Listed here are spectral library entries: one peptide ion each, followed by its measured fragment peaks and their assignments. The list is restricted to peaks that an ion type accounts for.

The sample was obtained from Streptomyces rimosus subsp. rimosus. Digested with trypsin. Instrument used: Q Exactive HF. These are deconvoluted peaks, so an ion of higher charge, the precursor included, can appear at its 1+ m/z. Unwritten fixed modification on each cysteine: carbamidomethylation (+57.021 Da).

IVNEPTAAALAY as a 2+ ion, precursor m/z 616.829
	[86.097, 1.00] [imm L/I]
	[136.076, 0.23] [imm Y]
	[157.134, 0.06] [internal-AL-CO]
	[182.082, 0.34] [y1]
	[185.129, 0.07] [internal-AL]
	[185.165, 0.17] [a2]
	[213.160, 0.08] [b2]
	[214.119, 0.04] [internal-VN]
	[253.119, 0.16] [y2]
	[327.204, 0.04] [b3]
	[341.182, 0.06] [internal-PTAA]
	[412.220, 0.06] [internal-PTAAA]
	[525.306, 0.06] [internal-PTAAAL]
	[725.386, 0.07] [b7]
	[796.422, 0.11] [b8]
	[850.437, 0.05] [b9-NH3]
	[867.460, 0.13] [b9]
Assignment confidence: 99%

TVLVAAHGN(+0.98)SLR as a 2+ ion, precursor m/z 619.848
	[86.097, 0.53] [imm L/I]
	[110.072, 0.33] [imm H]
	[112.087, 0.05] [imm R-NH3]
	[173.129, 0.72] [a2]
	[175.119, 0.38] [y1]
	[185.165, 0.19] [internal-VL-CO]
	[201.124, 0.84] [b2]
	[213.160, 0.18] [internal-VL]
	[284.197, 0.07] [internal-LVA]
	[288.205, 0.05] [y2]
	[314.208, 0.49] [b3]
	[375.240, 0.18] [y3]
	[413.276, 0.07] [b4]
	[547.285, 0.25] [y5]
	[684.344, 0.49] [y6]
	[755.382, 0.45] [y7]
	[826.419, 1.00] [y8]
	[925.487, 0.69] [y9]
	[1038.574, 0.65] [y10]
Assignment confidence: 95%

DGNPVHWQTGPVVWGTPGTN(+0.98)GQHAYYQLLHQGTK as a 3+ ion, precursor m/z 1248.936
	[433.243, 0.12] [y4]
	[570.302, 0.19] [y5]
	[592.286, 0.08] [a6]
	[620.280, 0.23] [b6]
	[683.388, 0.08] [y6]
	[806.361, 0.20] [b7]
	[934.419, 0.16] [b8]
	[1087.593, 0.08] [y9]
	[1092.493, 0.09] [b10]
	[1288.612, 0.20] [b12]
	[1321.695, 0.16] [y11]
	[1387.680, 0.30] [b13]
	[1458.754, 0.17] [y12]
	[1643.836, 0.33] [y14]
	[1713.832, 0.10] [b16-H2O]
	[1758.859, 0.23] [y15]
	[1996.972, 0.14] [y18-NH3]
	[2013.984, 1.00] [y18]
	[2172.063, 0.12] [y20]
	[2340.127, 0.07] [y21-H2O]
	[2358.133, 0.23] [y21]
	[3262.585, 0.09] [y29]
	[3744.828, 0.46] [precursor]
Assignment confidence: 98%